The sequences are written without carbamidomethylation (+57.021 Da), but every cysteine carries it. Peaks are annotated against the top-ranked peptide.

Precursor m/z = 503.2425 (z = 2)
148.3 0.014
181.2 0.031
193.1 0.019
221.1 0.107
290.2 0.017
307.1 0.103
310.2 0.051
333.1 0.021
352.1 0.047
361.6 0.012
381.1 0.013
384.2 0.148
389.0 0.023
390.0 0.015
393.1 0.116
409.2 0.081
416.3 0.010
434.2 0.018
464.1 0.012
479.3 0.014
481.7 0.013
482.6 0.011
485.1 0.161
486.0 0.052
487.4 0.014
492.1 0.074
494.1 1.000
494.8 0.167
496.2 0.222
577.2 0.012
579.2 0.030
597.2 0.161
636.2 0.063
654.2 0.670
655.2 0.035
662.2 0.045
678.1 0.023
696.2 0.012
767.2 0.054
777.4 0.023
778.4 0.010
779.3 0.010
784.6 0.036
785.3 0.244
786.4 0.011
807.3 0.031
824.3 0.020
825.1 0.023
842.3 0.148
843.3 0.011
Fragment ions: {"181.2": "y1", "310.2": "y2", "496.2": "y4", "654.2": "y6", "785.3": "y7", "393.1": "y7(2+)", "842.3": "y8", "221.1": "b2", "352.1": "b3", "636.2": "y6-18", "767.2": "y7-18", "384.2": "y7-18(2+)", "492.1": "b5-18", "678.1": "b7-18", "807.3": "b8-18", "409.2": "y3 or b4", "597.2": "b6 or y5", "494.1": "p-18(2+)", "655.2": "y6 iso1", "786.4": "y7 iso1", "843.3": "y8 iso1"}
Proposed peptides:
- YGMGTSVER(+6) (confidence 0.99)
PTMs: a heavy SILAC label on R9; Mass error: +1.2 ppm; Matched intensity: 78%; Bond coverage: 6 of 8; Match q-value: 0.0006; Order not fixed by the main ion series: G4-T5, S6-V7

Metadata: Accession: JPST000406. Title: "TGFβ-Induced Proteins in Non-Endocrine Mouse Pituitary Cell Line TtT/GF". The sample comes from Mus musculus. The sample: strain: TtT/GF; material: cultured cells; silac mix: vehicle (light) and TGFβ (heavy); fraction: fraction 11. For digestion, trypsin was used. Instrument | LTQ Orbitrap. Expect fragment mass errors of up to 0.5 m/z.